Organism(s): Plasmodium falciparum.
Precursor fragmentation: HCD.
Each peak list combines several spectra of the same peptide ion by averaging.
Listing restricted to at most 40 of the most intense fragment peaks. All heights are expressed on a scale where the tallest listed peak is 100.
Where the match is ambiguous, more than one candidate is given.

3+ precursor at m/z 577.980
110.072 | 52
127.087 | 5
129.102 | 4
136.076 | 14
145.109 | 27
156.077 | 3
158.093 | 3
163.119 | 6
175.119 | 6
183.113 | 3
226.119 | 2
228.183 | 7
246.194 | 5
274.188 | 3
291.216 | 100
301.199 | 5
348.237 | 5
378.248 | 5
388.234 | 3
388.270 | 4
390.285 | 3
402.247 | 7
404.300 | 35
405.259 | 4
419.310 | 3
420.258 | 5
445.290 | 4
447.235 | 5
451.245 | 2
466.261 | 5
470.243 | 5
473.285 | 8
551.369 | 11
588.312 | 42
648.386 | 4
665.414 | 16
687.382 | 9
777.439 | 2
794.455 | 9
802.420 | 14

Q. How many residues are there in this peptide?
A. The peptide has 12 residues.

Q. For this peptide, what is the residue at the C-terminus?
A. Lysine, K.

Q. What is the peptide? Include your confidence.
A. [+144.1021]-TLNDVNHENFIK[+144.1021]
Certainty: very high
Not ruled out: none found

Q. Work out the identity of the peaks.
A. {"immonium H": 110.07, "tag ion": 145.11, "y1-NH3": 274.19, "y1": 291.22, "y2": 404.30, "a3": 445.29, "y6²⁺": 466.26, "b3": 473.29, "y3": 551.37, "b4": 588.31, "y4-NH3": 648.39, "y4": 665.41, "b5": 687.38, "y5": 794.46}

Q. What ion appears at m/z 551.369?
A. The annotation at m/z 551.369 is y3, which stands for the last 3 residues (FIK), charge 1+.